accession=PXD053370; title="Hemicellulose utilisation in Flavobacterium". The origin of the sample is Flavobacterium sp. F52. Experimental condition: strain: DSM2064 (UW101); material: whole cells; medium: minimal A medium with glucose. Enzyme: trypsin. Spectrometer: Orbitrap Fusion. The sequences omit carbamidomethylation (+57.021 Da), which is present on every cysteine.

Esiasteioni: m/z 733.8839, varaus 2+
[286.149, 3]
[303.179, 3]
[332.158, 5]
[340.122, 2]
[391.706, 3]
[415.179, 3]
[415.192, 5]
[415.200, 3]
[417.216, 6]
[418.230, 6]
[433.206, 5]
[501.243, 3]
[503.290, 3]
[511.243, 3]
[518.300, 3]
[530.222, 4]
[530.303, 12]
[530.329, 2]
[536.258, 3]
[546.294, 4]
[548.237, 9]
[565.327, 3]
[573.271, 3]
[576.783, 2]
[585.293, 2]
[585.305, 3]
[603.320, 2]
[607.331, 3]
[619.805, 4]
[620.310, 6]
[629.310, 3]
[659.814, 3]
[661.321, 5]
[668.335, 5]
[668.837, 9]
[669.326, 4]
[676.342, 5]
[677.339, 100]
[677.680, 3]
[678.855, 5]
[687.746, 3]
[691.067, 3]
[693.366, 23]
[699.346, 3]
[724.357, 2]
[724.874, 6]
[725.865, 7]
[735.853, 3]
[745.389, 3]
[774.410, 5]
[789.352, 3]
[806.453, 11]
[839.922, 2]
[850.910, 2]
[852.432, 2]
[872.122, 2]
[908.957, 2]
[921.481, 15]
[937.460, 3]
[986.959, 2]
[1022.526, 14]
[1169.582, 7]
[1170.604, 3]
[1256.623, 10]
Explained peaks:
303.179  y2
417.216  y3
530.303  y4
693.366  y5
806.453  y6
921.481  y7
1022.526  y8
1169.582  y9
585.305  y9(2+)
1256.623  y10
677.339  y11(2+)
546.294  b5
661.321  b6
774.410  b7
937.460  b8
286.149  y2-NH3
676.342  y5-NH3
576.783  y9-NH3(2+)
619.805  y10-H2O(2+)
620.310  y10-NH3(2+)
668.335  y11-H2O(2+)
668.837  y11-NH3(2+)
518.300  a5
724.874  p-H2O(2+)
332.158  int. PSF
433.206  int. PSFT
548.237  int. PSFTD
Rank 1: IPSFTDLYLNQR (99%)
Elemental formula: C67H103N17O20 | Mass error: -2.2 ppm | Explained intensity: 71% | Cleavages seen: 10 of 11 | Neutral mass: 1465.753 Da